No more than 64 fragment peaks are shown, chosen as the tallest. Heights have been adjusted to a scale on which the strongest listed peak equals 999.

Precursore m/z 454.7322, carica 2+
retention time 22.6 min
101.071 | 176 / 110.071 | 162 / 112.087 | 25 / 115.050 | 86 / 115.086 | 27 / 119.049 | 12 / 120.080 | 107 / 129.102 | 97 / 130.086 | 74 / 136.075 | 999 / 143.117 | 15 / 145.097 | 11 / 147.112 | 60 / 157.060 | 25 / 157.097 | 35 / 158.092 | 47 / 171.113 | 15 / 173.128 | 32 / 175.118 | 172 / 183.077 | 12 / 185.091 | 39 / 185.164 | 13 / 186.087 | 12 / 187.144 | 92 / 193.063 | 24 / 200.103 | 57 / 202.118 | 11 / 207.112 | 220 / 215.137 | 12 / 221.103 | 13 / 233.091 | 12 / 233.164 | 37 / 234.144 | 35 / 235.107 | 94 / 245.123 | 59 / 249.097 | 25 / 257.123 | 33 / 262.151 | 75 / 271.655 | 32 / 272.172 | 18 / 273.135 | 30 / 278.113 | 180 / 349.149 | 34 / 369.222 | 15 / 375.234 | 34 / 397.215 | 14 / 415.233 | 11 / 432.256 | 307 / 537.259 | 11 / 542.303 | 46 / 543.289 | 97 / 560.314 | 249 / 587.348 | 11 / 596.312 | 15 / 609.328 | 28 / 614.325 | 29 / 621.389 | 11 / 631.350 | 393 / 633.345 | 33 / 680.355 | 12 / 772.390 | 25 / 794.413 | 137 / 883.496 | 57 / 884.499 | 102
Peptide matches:
  (+43.01)-AYAQGISR 0.99
Modifications: carbamylation on the N-terminus
Precursor mass error: -1.5 ppm
Intensity explained: 73%
Bonds covered: 7 of 7
Protein match: Citrate synthase, mitochondrial (CS, O75390)
Precursor neutral mass: 907.450 Da
Interpreted peaks:
101.071  Q immonium
112.087  R-NH3 immonium
115.050  b1
136.075  Y immonium
143.117  int. GI-CO
158.092  y1-NH3
171.113  int. GI
175.118  y1
186.087  int. QG
200.103  int. AQ
207.112  int. YA-CO
235.107  int. YA
245.123  y2-NH3
257.123  int. AQG
262.151  y2
271.655  y5-H2O++
278.113  b2
349.149  b3
375.234  y3
415.233  y4-NH3
432.256  y4
542.303  y5-H2O
543.289  y5-NH3
560.314  y5
614.325  y6-NH3
631.350  y6
794.413  y7

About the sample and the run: Derived from Homo sapiens. The sample: run type: fraction series; strain: MHCC97H; material: cells; health: hepatocellular carcinoma; method: Q Exactive, data-dependent LC-MS/MS. Ions fragmented via HCD.